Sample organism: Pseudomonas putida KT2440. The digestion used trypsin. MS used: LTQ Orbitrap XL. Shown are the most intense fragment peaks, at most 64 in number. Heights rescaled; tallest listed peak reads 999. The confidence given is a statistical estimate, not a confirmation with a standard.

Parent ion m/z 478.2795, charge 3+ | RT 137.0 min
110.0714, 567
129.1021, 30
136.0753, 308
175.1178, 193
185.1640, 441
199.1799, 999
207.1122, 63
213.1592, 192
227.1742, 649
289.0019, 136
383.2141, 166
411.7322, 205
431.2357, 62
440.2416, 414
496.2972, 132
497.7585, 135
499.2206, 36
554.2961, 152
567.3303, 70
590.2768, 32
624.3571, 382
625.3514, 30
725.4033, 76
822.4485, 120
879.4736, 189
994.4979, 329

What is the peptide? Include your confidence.
#1 LLVLDGPTGALAHR (confidence 0.99)

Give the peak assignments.
imm H 110.0714
y1 175.1178
internal LV-CO 185.1640
a2 199.1799
internal LV 213.1592
b2 227.1742
y3 383.2141
y8^2+ 411.7322
y9-H2O^2+ 431.2357
y9^2+ 440.2416
y4 496.2972
y10^2+ 497.7585
y11^2+ 554.2961
y5 567.3303
y6 624.3571
y7 725.4033
y8 822.4485
y9 879.4736
y10 994.4979

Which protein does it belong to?
S-adenosylmethionine:tRNA ribosyltransferase-isomerase (queA, Q88PL8), residues 28 to 41.